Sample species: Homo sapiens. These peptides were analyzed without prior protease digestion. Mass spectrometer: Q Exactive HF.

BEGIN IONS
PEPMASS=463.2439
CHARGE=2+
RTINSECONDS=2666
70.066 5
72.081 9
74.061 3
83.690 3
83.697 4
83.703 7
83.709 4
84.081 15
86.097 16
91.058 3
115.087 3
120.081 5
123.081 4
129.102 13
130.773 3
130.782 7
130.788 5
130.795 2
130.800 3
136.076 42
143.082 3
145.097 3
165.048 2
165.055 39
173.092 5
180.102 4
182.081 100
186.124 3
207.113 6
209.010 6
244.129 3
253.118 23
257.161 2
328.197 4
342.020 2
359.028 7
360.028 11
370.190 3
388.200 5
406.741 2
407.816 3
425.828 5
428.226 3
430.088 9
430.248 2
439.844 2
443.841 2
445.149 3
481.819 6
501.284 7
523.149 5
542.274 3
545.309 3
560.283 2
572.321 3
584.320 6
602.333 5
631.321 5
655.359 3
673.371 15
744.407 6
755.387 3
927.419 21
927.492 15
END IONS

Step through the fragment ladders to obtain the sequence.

For the precursor at m/z 463.2439 in charge state 2+, the neutral mass is 924.473 Da.

With a proton (1.007) as the starting point, the b ladder from the N-terminus reads:
b ion 257.161: +256.154 = a gap that fits K + Q (order open)
b ion 388.200: +131.039 = M
b ion 501.284: +113.084 = L/I
b ion 602.333: +101.049 = T
b ion 673.371: +71.038 = A
b ion 744.407: +71.036 = A
Spacing between the final b ion and MH+ minus water: 163.06 = Y

Partial sequence: [256.154]MLTAAY. L = Leu or Ile.

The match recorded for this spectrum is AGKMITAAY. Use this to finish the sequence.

256.154: AGK, 256.154 by calculation
Whole peptide: calculated 924.474 Da, measured 924.473.

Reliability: secure
Peak assignments:
74.061 immonium T
84.081 immonium K-NH3
86.097 immonium L/I
115.087 AA-CO internal
136.076 immonium Y
143.082 AA internal
145.097 TA-CO internal
173.092 TA internal
182.081 y1+
186.124 GK internal
244.129 TAA internal
253.118 y2+
257.161 b3+
370.190 b4-H2O+
388.200 b4+
430.248 GKMI internal
501.284 b5+
584.320 b6-H2O+
602.333 b6+
655.359 b7-H2O+
673.371 b7+
744.407 b8+